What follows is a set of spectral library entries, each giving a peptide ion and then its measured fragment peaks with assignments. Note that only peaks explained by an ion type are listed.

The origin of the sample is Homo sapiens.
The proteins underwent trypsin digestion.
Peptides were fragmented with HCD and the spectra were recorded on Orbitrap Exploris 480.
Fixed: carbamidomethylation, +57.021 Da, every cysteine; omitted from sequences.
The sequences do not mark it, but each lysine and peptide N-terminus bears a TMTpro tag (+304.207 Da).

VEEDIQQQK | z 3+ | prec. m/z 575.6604
931.561[477] [y5-NH3]; 777.395[999] [b4]; 690.411[104] [y3-NH3]; 662.367[121] [b3]; 579.378[181] [y2]
562.352[134] [y2-NH3]; 533.327[193] [b2]; 451.320[797] [y1]; 404.283[238] [b1]; 376.288[105] [a1]
305.214[662] [tag ion]
Chance of being right: 99%

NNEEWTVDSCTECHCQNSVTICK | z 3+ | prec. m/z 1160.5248
1413.718[94] [y9]; 1396.679[59] [y9-NH3]; 1379.644[57] [b9]; 1292.607[266] [b8]; 1270.005[52] [b18-NH3 2+]
1254.685[65] [y8 isotope]; 1253.685[58] [y8]; 1236.661[50] [y8-NH3]; 1177.582[177] [b7]; 1125.625[167] [y7]
1078.515[298] [b6]; 1060.506[119] [b6-H2O]; 1011.584[234] [y6]; 977.465[425] [b5]; 949.468[193] [a5]
924.552[225] [y5]; 825.483[702] [y4]; 791.386[858] [b4]; 774.358[51] [b4-NH3]; 763.392[117] [a4]
724.435[393] [y3]; 662.343[380] [b3]; 634.348[118] [a3]; 611.351[999] [y2]; 586.187[71] [int(CHCQ)]
533.300[232] [b2]; 505.304[67] [a2]; 451.320[510] [y1]; 419.257[291] [b1]; 403.139[52] [int(CQN)]
305.215[282] [tag ion]; 298.097[286] [int(CH)]; 289.097[51] [int(CQ)]; 270.103[99] [int(CH-CO)]; 159.092[141] [W immonium]
110.071[733] [H immonium]
Chance of being right: 99%

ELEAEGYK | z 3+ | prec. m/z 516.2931
933.484[66] [b6]; 876.463[48] [b5]; 800.449[33] [y4]; 782.435[27] [y4-H2O]; 747.421[273] [b4]
729.411[26] [b4-H2O]; 719.423[42] [a4]; 676.384[728] [b3]; 671.405[229] [y3]; 658.374[21] [b3-H2O]
648.389[109] [a3]; 614.383[147] [y2]; 547.341[431] [b2]; 529.330[27] [b2-H2O]; 519.346[58] [a2]
451.320[999] [y1]; 434.257[455] [b1]; 406.262[61] [a1]; 307.695[49] [y2 2+]; 305.214[185] [tag ion]
258.109[25] [int(AEG)]; 243.134[24] [int(LE)]; 201.087[109] [int(EA)]; 187.071[34] [int(EG)]; 183.076[32] [int(EA-H2O)]
173.092[66] [int(EA-CO)]; 169.061[32] [int(EG-H2O)]; 136.076[961] [Y immonium]
Chance of being right: 99%